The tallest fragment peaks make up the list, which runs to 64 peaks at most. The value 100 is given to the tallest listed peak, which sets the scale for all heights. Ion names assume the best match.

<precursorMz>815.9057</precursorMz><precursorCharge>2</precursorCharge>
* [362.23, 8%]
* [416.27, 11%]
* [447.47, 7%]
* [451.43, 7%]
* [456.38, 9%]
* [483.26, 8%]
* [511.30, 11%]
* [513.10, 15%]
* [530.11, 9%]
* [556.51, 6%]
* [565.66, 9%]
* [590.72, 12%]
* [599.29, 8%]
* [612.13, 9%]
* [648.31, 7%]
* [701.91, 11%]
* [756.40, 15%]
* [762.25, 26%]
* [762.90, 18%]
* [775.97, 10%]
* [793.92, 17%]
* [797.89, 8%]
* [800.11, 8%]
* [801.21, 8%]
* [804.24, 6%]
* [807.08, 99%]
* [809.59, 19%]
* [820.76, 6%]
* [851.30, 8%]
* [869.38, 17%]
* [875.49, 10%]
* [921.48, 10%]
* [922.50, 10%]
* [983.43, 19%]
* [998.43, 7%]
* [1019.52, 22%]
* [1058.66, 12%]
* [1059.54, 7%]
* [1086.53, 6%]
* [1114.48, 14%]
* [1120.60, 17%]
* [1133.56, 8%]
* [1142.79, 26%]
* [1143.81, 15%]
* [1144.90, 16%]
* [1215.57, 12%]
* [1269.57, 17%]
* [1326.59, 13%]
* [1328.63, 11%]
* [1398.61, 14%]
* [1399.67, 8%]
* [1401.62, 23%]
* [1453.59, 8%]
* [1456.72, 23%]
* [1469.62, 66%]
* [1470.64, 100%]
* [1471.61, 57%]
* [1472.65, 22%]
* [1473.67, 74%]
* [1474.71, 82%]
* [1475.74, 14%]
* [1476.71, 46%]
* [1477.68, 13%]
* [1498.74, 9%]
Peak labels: y3 +LQR = 416.27, y5 +MT = 648.31, y6 +N = 762.25, y7 +L = 875.49, y9 +GS = 1019.52, y10 +T = 1120.60, y11 +C[Methylthio] = 1269.57, b1 +[TMTpro]-G = 362.23, b2 +C[Methylthio] = 511.30, b3 +T = 612.13, b5 +GS = 756.40, b6 +L = 869.38, b7 +N = 983.43, b8 +M = 1114.48, b9 +T = 1215.57, b10 +L = 1328.63, b11 +Q = 1456.72, b6-H2O = 851.30, a2 = 483.26, a8 = 1086.53, prec-H2O++ = 807.08
Candidate: [TMTpro]-GC[Methylthio]TGSLNMTLQR - secure
Mods: a TMTpro tag on the N-terminus and methylthio (MMTS) blocking on C2
Molecular formula: C59[13C]7H116N18[15N]2O21S3
Precursor error: +0.4 ppm
Share of listed intensity explained: 30%
Backbone bonds with an ion: 10 of 11
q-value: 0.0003

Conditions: Derived from Homo sapiens. Conditions of this sample: strain: neuroblastoma cell line expressing inducible ALK-BirA*; material: cells; extract: streptavidin pull-down of biotinylated proteins. The peptides result from digestion with trypsin. Instrument and fragmentation method: Orbitrap Fusion Lumos, CID. Fragment masses are of low resolution, good to about 0.5 m/z.